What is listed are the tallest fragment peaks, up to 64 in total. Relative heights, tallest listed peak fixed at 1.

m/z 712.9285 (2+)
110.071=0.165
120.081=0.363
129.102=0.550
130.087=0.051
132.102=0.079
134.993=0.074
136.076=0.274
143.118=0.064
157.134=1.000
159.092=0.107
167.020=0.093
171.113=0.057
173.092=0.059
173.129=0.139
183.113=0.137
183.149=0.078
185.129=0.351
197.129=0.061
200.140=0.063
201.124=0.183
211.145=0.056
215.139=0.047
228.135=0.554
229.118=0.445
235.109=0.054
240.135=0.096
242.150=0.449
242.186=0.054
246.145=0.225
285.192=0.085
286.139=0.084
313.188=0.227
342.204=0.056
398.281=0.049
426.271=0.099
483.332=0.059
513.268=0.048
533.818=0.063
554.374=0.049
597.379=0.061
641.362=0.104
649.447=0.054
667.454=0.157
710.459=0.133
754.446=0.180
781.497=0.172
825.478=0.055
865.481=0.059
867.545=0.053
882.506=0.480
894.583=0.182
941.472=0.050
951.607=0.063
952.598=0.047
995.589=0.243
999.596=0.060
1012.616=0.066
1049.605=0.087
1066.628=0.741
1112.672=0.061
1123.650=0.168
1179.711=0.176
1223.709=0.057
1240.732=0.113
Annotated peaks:
| m/z | ion |
|---|---|
| 246.145 | y2 |
| 999.596 | y9 |
| 1112.672 | y10 |
| 1240.732 | y12 |
| 185.129 | b2 |
| 242.150 | b3 |
| 313.188 | b4 |
| 426.271 | b5 |
| 554.374 | b6 |
| 667.454 | b7 |
| 781.497 | b8 |
| 894.583 | b9 |
| 951.607 | b10 |
| 1066.628 | b11 |
| 533.818 | b11²⁺ |
| 1179.711 | b12 |
| 228.135 | y2-H2O |
| 229.118 | y2-NH3 |
| 342.204 | y3-NH3 |
| 513.268 | y5-H2O |
| 1223.709 | y12-NH3 |
| 649.447 | b7-H2O |
| 1049.605 | b11-NH3 |
| 157.134 | a2 |
| 285.192 | a4 |
| 143.118 | internal IG-CO |
| 171.113 | internal IG |
| 242.186 | internal LK |
| 286.139 | internal IGD |
Sequence: AIGALKLNIGDLQV
Est. probability: 0.99
Mods: none
Formula: C64H113N17O19
Precursor mass error: +1.8 ppm
Backbone bonds with an ion: 11 of 13
Source protein: 26S proteasome non-ATPase regulatory subunit 13 (PSMD13, Q9UNM6)
Residues: 117-130
Measured neutral mass: 1423.842 Da

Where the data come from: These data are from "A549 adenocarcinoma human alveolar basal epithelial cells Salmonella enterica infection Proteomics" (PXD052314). The study covers Escherichia coli and Homo sapiens. Sample details: strain: A549; material: cells. The experiment did not involve protease digestion of the sample. Spectra were acquired by HCD fragmentation; the instrument was Orbitrap Exploris 480.